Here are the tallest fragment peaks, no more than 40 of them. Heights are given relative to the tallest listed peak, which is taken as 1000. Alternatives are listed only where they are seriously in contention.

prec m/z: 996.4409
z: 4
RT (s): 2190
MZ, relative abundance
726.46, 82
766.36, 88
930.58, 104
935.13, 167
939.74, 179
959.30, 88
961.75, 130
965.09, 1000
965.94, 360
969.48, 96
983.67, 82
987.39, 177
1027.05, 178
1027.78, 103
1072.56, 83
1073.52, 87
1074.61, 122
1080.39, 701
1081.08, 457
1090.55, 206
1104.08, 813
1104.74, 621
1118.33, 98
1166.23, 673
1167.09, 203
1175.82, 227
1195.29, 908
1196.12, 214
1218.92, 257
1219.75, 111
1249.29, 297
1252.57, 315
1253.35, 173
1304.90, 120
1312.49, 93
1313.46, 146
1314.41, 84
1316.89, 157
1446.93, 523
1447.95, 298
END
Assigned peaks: y(17)++ = 930.58; y(20)++ +DLF = 1118.33; y(21)++ +D = 1175.82; y(22)++ +F = 1249.29; y(23)++ +Q = 1313.46; y(26)+++ +PGL = 965.09; y(28)+++ +AD = 1027.05; y(29)+++ +C(+57.02) = 1080.39; y(30)+++ +A = 1104.08; y(31)+++ +W = 1166.23; y(32)+++ +S = 1195.29; y(33)+++ +A = 1218.92; y(34)+++ +T = 1252.57; y(11)-H2O or b(10)-H2O = 1072.56; y(11)-NH3 or b(10)-NH3 = 1073.52; y(11) or b(10) = 1090.55; y(26)++ or b(25)++ = 1446.93
Proposed peptide: INTASWAC(+57.02)ADPGLQFDDLFNAWHTC(+57.02)PGGEDGDTSKK isolated at M+1 (80%) / something else (20%)

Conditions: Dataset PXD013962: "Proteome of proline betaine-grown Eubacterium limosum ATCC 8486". Sampled organism(s): Eubacterium limosum. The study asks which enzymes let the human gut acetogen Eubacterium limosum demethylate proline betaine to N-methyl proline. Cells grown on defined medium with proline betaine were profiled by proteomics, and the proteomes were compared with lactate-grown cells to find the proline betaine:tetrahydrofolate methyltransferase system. Recorded for this sample: strain: ATCC 8486; material: cells; medium: defined medium with 50 mM proline betaine; treatment: growth substrate proline betaine. Protease: trypsin. The measurements were made on Orbitrap Fusion. MS2 resolution: low (0.5 m/z tolerance).